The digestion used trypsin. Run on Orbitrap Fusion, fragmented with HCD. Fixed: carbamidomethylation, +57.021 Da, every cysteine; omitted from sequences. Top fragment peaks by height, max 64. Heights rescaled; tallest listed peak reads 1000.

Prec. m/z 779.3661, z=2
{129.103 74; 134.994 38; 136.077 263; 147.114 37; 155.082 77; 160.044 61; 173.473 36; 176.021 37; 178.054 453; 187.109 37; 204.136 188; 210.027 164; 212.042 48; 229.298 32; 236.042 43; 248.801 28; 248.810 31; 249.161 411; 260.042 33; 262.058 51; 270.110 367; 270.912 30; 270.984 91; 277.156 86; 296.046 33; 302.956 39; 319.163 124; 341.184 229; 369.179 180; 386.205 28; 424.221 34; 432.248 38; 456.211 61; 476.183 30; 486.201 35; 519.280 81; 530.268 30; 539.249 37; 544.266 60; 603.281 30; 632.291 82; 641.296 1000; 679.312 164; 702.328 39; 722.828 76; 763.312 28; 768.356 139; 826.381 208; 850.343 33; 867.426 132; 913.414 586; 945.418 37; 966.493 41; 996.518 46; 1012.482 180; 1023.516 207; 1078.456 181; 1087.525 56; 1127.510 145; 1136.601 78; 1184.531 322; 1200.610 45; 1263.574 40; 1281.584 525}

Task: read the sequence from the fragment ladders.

With a charge of 2+, the precursor at m/z 779.3661 amounts to 1556.718 Da as a neutral molecule.

y ions: C-terminus first, starting mass water plus a proton (19.018):
y1 147.114: +128.096 = K
y2 204.136: +57.022 = G
y3 319.163: +115.027 = D
y4 432.248: +113.085 = L/I
y5 519.280: +87.032 = S
y6 679.312: +160.032 = C(+57.02)
y7 826.381: +147.069 = F
y8 913.414: +87.033 = S
y9 1012.482: +99.068 = V
y10 1127.510: +115.028 = D
y11 1184.531: +57.021 = G
y12 1281.584: +97.053 = P
Subtract the last y ion from the whole peptide (MH+): 276.14 = a gap that could be L/I + Y

Putting the steps together: [gap 276.14]PGDVSFCSLDGK. This is not a full sequence. L is written for L/I.

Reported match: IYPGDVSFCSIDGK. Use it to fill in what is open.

276.14: IY, 276.147 by calculation
The whole peptide comes to 1556.718 Da, against 1556.718 measured.

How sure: 99%
Ion assignments:
641.296  y12++
913.414  y8+
1281.584  y12+
249.161  a2+
270.110  int. PGD
1184.531  y11+
136.077  Y immonium
826.381  y7+
204.136  y2+
1012.482  y9+
369.179  int. PGDV
679.312  y6+
1127.510  y10+
319.163  y3+
277.156  b2+
632.291  y12-H2O++
519.280  y5+
155.082  int. PG
722.828  y13++
129.103  y1-H2O+
456.211  int. PGDVS
1263.574  y12-H2O+
432.248  y4+
147.114  y1+
187.109  y2-NH3+
476.183  int. CSID
603.281  int. PGDVSF